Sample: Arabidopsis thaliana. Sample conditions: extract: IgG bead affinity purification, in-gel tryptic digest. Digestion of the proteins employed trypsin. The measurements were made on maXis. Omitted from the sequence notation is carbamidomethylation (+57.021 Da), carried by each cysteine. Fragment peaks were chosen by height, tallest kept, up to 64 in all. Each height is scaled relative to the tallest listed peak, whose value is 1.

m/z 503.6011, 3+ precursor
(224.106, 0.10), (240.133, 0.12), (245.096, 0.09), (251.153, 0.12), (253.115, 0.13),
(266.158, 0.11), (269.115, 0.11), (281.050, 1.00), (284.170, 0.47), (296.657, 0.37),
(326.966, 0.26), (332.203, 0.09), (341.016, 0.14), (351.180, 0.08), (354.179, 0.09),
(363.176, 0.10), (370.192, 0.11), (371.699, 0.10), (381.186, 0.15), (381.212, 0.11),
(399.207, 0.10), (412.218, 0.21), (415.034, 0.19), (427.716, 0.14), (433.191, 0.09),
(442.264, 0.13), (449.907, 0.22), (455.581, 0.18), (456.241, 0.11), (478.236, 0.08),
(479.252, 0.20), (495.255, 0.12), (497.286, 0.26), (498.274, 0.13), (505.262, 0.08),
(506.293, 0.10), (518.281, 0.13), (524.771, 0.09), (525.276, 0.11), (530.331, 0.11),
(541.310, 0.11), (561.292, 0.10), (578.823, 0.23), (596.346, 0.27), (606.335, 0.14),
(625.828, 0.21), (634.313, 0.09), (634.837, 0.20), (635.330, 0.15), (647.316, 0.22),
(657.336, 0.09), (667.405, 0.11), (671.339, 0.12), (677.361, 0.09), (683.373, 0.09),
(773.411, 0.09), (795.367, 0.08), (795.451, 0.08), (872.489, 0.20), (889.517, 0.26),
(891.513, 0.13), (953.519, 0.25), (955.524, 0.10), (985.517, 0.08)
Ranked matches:
* SGPGEKPM[+15.9949]IVVNHK [good]
Modified residues: oxidation on M8
Molecular formula: C65H109N19O20S
Theoretical neutral mass: 1507.7817 Da
Matched intensity: 22%
Bond coverage: 6 of 13
Precursor neutral mass: 1507.781 Da
Cleavage: one end was not made by the enzyme
Fragment annotation: y(2)-H2O (266.16), y(2) (284.17), y(3)-NH3 (381.19), y(12)+++ (455.58), y(4) (497.29), y(9)++ (541.31), y(5) (596.35), y(11)-NH3++ (625.83), y(8)-CH4SO (889.52), y(8) (953.52)